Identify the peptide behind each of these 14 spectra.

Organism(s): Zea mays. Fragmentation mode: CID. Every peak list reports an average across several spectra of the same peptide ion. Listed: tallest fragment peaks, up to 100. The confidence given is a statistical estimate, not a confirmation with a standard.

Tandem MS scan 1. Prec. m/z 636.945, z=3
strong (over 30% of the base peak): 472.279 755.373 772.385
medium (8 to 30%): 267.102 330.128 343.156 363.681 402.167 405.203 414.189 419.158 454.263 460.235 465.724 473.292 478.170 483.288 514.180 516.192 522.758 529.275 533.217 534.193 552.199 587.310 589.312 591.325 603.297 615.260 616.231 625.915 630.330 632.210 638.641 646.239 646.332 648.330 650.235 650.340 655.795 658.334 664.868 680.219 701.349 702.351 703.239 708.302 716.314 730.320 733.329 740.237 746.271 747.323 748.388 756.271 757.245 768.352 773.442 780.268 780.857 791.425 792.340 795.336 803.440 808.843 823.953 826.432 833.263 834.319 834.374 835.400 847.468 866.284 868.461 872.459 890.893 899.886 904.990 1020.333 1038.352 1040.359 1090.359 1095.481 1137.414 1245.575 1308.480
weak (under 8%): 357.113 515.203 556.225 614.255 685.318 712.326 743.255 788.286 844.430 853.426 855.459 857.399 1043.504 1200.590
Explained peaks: 472.279: y4; 587.310: y5 +D; 701.349: y6 +N; 772.385: y7 +A; 1043.504: y10 +N(deam)GV; 1245.575: y12 +DS; 716.314: y13 2+ +W; 478.170: b5; 866.284: b8 +WDS; 1038.352: b10 +N(deam)G; 1137.414: b11 +V; 454.263: y4-H2O; 755.373: y7-NH3; 853.426: y8-H2O; 646.239: b6-H2O; 1020.333: b10-H2O; 343.156: internal-N(deam)GVA
Rank 1: MSAGMWDSN(deam)GVANDPSLR, fairly high, 90%
Mods: deamidation on N9

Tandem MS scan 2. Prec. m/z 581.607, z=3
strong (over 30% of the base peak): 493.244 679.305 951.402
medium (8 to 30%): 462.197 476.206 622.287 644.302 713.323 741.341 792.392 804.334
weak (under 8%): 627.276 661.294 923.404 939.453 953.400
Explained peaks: 493.244: y5; 622.287: y6 +E; 679.305: y7 +G; 792.392: y8 +L; 939.453: y9 +F; 741.341: y13 2+; 644.302: b5; 804.334: b6 +C(cam); 951.402: b7 +F; 476.206: b7 2+; 661.294: y7-H2O; 627.276: b5-NH3; 923.404: a7
Rank 1: NFRPEC(cam)FLGEGGFGR, high, 99%
Mods: carbamidomethylation on C6

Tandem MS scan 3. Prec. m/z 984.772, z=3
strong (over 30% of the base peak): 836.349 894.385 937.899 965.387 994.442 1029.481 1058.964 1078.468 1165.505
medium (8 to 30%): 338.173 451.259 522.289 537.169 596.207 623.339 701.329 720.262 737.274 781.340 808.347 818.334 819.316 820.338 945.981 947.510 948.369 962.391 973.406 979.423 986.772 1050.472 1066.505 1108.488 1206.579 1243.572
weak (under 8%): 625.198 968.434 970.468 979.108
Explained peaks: 338.173: y2 +YR; 451.259: y3 +L; 522.289: y4 +A; 623.339: y5 +T; 1029.481: y8 +DQY; 1243.572: y10 +DV; 701.329: y12 2+ +SA; 781.340: y13 2+ +C(cam); 894.385: y15 2+ +PE; 937.899: y16 2+ +S; 994.442: y17 2+ +L; 1058.964: y18 2+ +E; 1108.488: y19 2+ +V; 537.169: b4; 737.274: b6 +SL; 836.349: b7 +V; 965.387: b8 +E; 1078.468: b9 +L; 1165.505: b10 +S; 720.262: b6-NH3; 818.334: b7-H2O; 819.316: b7-NH3; 948.369: b8-NH3; 808.347: a7; 1050.472: a9
Rank 1: NC(cam)DFSLVELSPEC(cam)SADVDQYTALYR, high, 99%
Mods: carbamidomethylation on C2 and carbamidomethylation on C13

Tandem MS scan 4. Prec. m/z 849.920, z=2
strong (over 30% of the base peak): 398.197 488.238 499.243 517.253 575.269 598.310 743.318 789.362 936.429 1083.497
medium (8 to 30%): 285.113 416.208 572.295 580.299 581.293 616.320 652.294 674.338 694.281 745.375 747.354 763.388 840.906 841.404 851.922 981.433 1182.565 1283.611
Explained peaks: 488.238: y4; 575.269: y5 +S; 674.338: y6 +V; 789.362: y7 +D; 936.429: y8 +F; 1083.497: y9 +F; 1182.565: y10 +V; 1283.611: y11 +T; 416.208: b4; 517.253: b5 +T; 616.320: b6 +V; 763.388: b7 +F; 285.113: b3-H2O; 398.197: b4-H2O; 499.243: b5-H2O; 598.310: b6-H2O; 745.375: b7-H2O; 840.906: parent-H2O 2+; 841.404: parent-H2O 2+ isotope
Rank 1: NTSLTVFFDVSPSER, high, 99%
Mods: none

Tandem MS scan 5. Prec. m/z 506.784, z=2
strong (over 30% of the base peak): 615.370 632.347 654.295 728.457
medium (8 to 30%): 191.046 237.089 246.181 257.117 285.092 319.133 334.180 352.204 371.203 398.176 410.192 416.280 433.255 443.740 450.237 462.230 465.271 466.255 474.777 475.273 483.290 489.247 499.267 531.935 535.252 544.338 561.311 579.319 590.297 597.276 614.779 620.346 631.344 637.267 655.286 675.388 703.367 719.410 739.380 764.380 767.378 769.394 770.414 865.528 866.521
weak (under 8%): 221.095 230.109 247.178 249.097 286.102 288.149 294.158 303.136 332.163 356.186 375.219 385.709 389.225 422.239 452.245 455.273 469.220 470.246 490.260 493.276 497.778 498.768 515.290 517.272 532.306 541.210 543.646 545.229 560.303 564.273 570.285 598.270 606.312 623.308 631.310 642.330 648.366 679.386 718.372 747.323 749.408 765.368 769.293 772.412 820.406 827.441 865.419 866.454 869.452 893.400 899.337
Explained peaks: 246.181: y2 +VK; 416.280: y4 +GI; 544.338: y5 +Q; 615.370: y6 +A; 728.457: y7 +I; 865.528: y8 +H; 433.255: y8 2+; 285.092: b2 +M(ox)H; 398.176: b3 +I; 469.220: b4 +A; 597.276: b5 +Q; 654.295: b6 +G; 767.378: b7 +I; 866.454: b8 +V; 334.180: b3-CH4SO; 590.297: b6-CH4SO; 637.267: b6-NH3; 319.133: b6-NH3 2+; 739.380: a7; 474.777: parent-CH4SO 2+; 497.778: parent-H2O 2+; 257.117: internal-AQG; 450.237: internal-HIAQ; 475.273: parent-CH4SO 2+ isotope; 598.270: b5 isotope; 866.521: y8 isotope
Rank 1: M(ox)HIAQGIVK, high, 99%
Mods: oxidation on M1

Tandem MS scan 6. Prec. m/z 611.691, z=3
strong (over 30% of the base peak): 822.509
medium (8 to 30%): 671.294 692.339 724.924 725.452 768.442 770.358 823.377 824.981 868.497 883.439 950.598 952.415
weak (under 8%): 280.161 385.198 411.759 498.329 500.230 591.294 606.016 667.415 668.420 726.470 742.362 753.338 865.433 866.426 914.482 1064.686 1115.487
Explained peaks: 498.329: y4; 725.452: y7 +GGL; 822.509: y8 +P; 411.759: y8 2+; 950.598: y9 +K; 667.415: y13 2+; 724.924: y14 2+ +N(deam); 768.442: y15 2+ +S; 824.981: y16 2+ +L; 868.497: y17 2+ +S; 385.198: b4; 500.230: b5 +N(deam); 671.294: b7 +GN; 770.358: b8 +V; 883.439: b9 +L; 280.161: b3-H2O; 753.338: b8-NH3; 865.433: b9-H2O; 866.426: b9-NH3; 742.362: a8; 606.016: parent-NH3 3+
Rank 1: PSLSN(deam)GNVLKPGGLPLLR, high, 99%
Mods: deamidation on N5

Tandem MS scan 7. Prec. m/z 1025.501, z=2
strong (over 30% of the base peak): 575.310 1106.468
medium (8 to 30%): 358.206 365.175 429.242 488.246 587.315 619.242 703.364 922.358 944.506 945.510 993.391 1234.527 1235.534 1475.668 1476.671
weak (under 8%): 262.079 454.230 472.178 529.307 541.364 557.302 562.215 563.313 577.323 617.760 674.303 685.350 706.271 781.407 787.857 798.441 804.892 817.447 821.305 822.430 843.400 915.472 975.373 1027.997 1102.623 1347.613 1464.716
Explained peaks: 365.175: y3 +FAQ; 575.310: y5 +PI; 703.364: y6 +Q; 944.506: y8 +QL; 472.178: b4; 619.242: b5 +F; 706.271: b6 +S; 821.305: b7 +D; 922.358: b8 +T; 993.391: b9 +A; 1106.468: b10 +I; 1234.527: b11 +Q; 1347.613: b12 +L; 1475.668: b13 +Q; 975.373: b9-H2O; 358.206: internal-PIF; 429.242: internal-PIFA; 1235.534: b11 isotope; 1476.671: b13 isotope
Rank 1: PQDMFSDTAIQLQPIFAQ, high, 99%
Mods: none

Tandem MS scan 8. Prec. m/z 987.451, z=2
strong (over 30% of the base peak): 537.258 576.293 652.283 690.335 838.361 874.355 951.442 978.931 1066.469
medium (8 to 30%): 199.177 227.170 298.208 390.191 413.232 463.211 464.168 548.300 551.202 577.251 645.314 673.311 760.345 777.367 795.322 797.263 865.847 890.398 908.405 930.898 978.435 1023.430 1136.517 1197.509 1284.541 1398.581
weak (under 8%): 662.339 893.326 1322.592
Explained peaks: 390.191: y3 +NEK; 537.258: y4 +F; 652.283: y5 +D; 838.361: y6 +W; 951.442: y7 +I; 1066.469: y8 +D; 1197.509: y9 +M; 1284.541: y10 +S; 1398.581: y11 +N; 874.355: y14 2+ +ADY; 930.898: y15 2+ +I; 227.170: b2 +LI; 298.208: b3 +A; 413.232: b4 +D; 576.293: b5 +Y; 690.335: b6 +N; 777.367: b7 +S; 908.405: b8 +M; 1023.430: b9 +D; 1136.517: b10 +I; 1322.592: b11 +W; 865.847: y14-NH3 2+; 673.311: b6-NH3; 760.345: b7-NH3; 890.398: b8-H2O; 199.177: a2; 548.300: a5; 662.339: a6; 978.435: parent-H2O 2+; 978.931: parent-NH3 2+; 463.211: internal-IADY; 464.168: internal-ADYN
Rank 1: LIADYNSMDIWDFNEK, high, 99%
Mods: none

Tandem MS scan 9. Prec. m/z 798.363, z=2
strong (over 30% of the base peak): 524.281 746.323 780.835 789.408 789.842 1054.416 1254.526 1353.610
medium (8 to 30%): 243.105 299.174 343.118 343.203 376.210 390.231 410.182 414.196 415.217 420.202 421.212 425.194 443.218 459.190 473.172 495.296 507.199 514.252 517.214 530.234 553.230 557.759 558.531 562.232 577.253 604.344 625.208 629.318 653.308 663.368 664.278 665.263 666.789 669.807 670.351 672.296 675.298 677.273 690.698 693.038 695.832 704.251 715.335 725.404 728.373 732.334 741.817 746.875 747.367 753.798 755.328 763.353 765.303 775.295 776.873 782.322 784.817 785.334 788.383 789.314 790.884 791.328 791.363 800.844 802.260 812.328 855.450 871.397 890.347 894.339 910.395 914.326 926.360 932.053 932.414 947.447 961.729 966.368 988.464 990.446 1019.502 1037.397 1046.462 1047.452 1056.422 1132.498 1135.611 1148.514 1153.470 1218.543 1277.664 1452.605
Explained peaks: 420.202: y4; 664.278: y6 +ED; 926.360: y8 +DF; 1054.416: y9 +Q; 1153.470: y10 +V; 577.253: y10 2+; 1254.526: y11 +T; 1353.610: y12 +V; 243.105: b2 +NQ; 443.218: b4 +VT; 670.351: b6 +VQ; 932.414: b8 +DF; 517.214: y5-H2O; 1037.397: y9-NH3; 732.334: y13-H2O 2+; 425.194: b4-H2O; 524.281: b5-H2O; 653.308: b6-NH3; 415.217: a4; 789.842: parent-NH3 2+
Rank 1: NQVTVQDFEDSDAK, high, 99%
Mods: none

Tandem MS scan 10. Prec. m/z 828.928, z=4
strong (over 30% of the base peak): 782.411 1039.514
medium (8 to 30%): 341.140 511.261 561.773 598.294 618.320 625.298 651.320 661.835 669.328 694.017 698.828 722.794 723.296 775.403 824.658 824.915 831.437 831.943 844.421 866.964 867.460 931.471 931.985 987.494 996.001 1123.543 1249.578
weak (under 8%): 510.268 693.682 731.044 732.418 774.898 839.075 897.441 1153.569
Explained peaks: 732.418: y7; 774.898: y14 2+; 831.437: y15 2+ +I; 866.964: y16 2+ +A; 931.471: y17 2+ +E; 996.001: y18 2+ +E; 1039.514: y19 2+ +S; 731.044: y20 3+ +I; 1153.569: y21 2+ +D; 844.421: y23 3+ +PQ; 511.261: b4; 598.294: b5 +S; 669.328: b6 +A; 782.411: b7 +L; 561.773: b10 2+ +PQD; 618.320: b11 2+ +I; 661.835: b12 2+ +S; 651.320: b6-H2O; 987.494: b18-H2O 2+; 824.658: parent-NH3 4+; 341.140: internal-PQD; 824.915: parent-NH3 4+ isotope; 831.943: y15 2+ isotope; 867.460: y16 2+ isotope; 931.985: y17 2+ isotope
Rank 1: M(ox)IHISALPQDISEEAILNHVSEHGTVLNTK, fairly high, 90%
Mods: oxidation on M1

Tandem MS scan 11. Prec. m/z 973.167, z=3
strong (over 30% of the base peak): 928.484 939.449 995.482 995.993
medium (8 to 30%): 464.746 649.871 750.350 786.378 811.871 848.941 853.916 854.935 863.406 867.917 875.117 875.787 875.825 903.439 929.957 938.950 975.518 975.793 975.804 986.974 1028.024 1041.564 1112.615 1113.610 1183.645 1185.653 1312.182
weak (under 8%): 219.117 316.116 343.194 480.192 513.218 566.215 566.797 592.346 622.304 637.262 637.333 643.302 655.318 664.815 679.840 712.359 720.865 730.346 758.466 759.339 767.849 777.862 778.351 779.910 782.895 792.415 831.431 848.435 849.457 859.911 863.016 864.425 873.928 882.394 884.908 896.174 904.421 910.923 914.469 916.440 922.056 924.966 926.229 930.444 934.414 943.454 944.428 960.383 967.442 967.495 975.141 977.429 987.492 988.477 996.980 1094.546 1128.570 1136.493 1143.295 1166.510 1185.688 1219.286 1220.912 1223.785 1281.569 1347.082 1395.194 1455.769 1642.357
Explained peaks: 831.431: y7; 928.484: y8 +P; 464.746: y8 2+; 1041.564: y9 +L; 1112.615: y10 +A; 1183.645: y11 +A; 592.346: y11 2+; 1028.024: y19 2+; 1312.182: y25 2+; 875.117: y25 3+; 566.215: b5; 637.262: b6 +A; 750.350: b7 +L; 863.406: b8 +L; 767.849: b14 2+; 867.917: b16 2+ +SI; 903.439: b17 2+ +A; 938.950: b18 2+ +A; 995.482: b19 2+ +L; 637.333: b12-NH3 2+; 759.339: b14-NH3 2+; 929.957: b18-H2O 2+; 930.444: b18-NH3 2+; 986.974: b19-NH3 2+; 967.495: parent-NH3 3+; 343.194: internal-SIAA; 987.492: b19-NH3 2+ isotope; 995.993: b19 2+ isotope; 1113.610: y10 isotope
Rank 1: MYPSSALLGQNKDESIAALPVDDLIEK, fairly high, 90%
Mods: none

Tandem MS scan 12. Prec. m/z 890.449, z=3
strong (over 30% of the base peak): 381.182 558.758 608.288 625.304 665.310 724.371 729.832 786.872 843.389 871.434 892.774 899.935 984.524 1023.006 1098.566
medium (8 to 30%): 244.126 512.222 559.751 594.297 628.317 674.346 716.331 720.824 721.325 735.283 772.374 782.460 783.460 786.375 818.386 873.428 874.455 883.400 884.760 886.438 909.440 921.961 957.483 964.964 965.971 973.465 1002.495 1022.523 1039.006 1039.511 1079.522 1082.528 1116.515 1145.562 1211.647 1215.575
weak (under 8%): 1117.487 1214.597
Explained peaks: 244.126: y3 +PAG; 381.182: y4 +H; 512.222: y5 +M; 625.304: y6 +L; 724.371: y7 +V; 871.434: y8 +F; 984.524: y9 +L; 1098.566: y10 +N; 1211.647: y11 +I; 674.346: b6; 1116.515: b10; 558.758: b10 2+; 1215.575: b11 +V; 608.288: b11 2+; 665.310: b12 2+ +N; 729.832: b13 2+ +E; 786.375: b14 2+ +I; 843.389: b15 2+ +N; 899.935: b16 2+ +L; 973.465: b17 2+ +F; 1023.006: b18 2+ +V; 883.400: b8-NH3; 720.824: b13-H2O 2+; 721.325: b13-NH3 2+; 964.964: b17-NH3 2+; 884.760: parent-NH3 3+
Rank 1: M(ox)ISKPTPETDVNEINLFVLMHPAG, high, 99%
Mods: oxidation on M1

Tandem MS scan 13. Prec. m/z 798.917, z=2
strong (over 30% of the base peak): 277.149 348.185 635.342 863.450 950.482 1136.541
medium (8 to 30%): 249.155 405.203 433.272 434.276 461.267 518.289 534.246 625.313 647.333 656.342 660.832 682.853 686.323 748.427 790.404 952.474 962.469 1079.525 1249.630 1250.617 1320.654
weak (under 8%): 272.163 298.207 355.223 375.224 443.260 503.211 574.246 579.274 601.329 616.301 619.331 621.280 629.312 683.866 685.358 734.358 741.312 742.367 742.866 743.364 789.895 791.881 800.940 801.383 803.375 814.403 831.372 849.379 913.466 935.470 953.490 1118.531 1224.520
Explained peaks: 375.224: y3 +TVR; 635.342: y5 +PY; 748.427: y6 +L; 863.450: y7 +D; 950.482: y8 +S; 1079.525: y9 +E; 1136.541: y10 +G; 1249.630: y11 +L; 625.313: y11 2+; 1320.654: y12 +A; 660.832: y12 2+; 742.367: y13 2+ +Y; 277.149: b2 +LY; 348.185: b3 +A; 461.267: b4 +L; 518.289: b5 +G; 647.333: b6 +E; 734.358: b7 +S; 849.379: b8 +D; 962.469: b9 +L; 1118.531: y10-H2O; 616.301: y11-H2O 2+; 443.260: b4-H2O; 629.312: b6-H2O; 831.372: b8-H2O; 249.155: a2; 433.272: a4; 619.331: a6; 789.895: parent-H2O 2+; 790.404: parent-NH3 2+; 405.203: internal-YALG; 742.866: y13 2+ isotope; 743.364: y13 2+ 2nd isotope; 1250.617: y11 isotope
Rank 1: LYALGESDLPYTVR, high, 99%
Mods: none

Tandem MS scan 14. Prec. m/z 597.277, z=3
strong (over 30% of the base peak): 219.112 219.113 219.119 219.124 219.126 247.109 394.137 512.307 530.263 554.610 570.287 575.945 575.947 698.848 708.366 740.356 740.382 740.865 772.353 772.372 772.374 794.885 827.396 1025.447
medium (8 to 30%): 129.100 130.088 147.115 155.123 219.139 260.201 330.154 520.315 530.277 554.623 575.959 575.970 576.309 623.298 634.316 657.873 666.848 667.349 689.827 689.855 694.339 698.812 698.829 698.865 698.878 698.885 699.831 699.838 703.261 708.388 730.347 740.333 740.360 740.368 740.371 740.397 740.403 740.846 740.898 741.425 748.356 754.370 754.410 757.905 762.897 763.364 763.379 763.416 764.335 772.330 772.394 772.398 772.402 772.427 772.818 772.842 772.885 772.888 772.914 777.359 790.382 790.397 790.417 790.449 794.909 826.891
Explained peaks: 147.115: y1 +K; 260.201: y2 +L; 520.315: y4 +PY; 667.349: y5 +M(ox); 512.307: y8 2+ +LSR; 634.316: y10 2+ +ED; 698.848: y11 2+ +E; 772.353: y12 2+ +M(ox); 247.109: b2 +M(ox)V; 394.137: b3 +M(ox); 129.100: y1-H2O; 130.088: y1-NH3; 666.848: y11-CH4SO 2+; 689.827: y11-H2O 2+; 740.360: y12-CH4SO 2+; 763.364: y12-H2O 2+; 330.154: b3-CH4SO; 703.261: b6-CH4SO; 219.113: a2; 575.947: parent-CH4SO 3+
Rank 1: M(ox)VM(ox)EEDLSRM(ox)PYLK, high, 99%
Mods: oxidation on M1, oxidation on M3 and oxidation on M10